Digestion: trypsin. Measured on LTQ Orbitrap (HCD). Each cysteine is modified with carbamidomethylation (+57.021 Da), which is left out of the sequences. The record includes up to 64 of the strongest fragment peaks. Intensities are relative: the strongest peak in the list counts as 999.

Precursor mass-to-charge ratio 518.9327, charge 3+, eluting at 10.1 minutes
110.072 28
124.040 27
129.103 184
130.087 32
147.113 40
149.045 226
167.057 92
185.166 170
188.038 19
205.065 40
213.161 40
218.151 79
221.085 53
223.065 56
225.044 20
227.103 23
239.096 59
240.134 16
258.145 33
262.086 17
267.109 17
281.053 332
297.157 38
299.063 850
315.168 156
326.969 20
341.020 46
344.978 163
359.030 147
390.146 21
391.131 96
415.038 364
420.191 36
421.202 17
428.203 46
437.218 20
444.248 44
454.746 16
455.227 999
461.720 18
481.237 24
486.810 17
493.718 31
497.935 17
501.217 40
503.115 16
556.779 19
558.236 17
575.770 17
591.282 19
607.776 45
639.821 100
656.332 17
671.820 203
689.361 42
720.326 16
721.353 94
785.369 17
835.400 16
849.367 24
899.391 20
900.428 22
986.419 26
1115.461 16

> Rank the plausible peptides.
IVKVEHEEM[Oxidation]PEAK, 0.99

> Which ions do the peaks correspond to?
mz,ion
110.07,Imm-H
129.10,y1-H2O
130.09,y1-NH3
147.11,y1
185.17,a2
213.16,b2
218.15,y2
444.25,y4
461.72,y8-CH4SO++
481.24,y12+++
493.72,y8++
558.24,y9++
591.28,y5
607.78,y10++
639.82,y11-CH4SO++
656.33,y6-CH4SO
671.82,y11++
689.36,y12-CH4SO++
720.33,y6
721.35,y12++
785.37,y7-CH4SO
849.37,y7
986.42,y8
1115.46,y9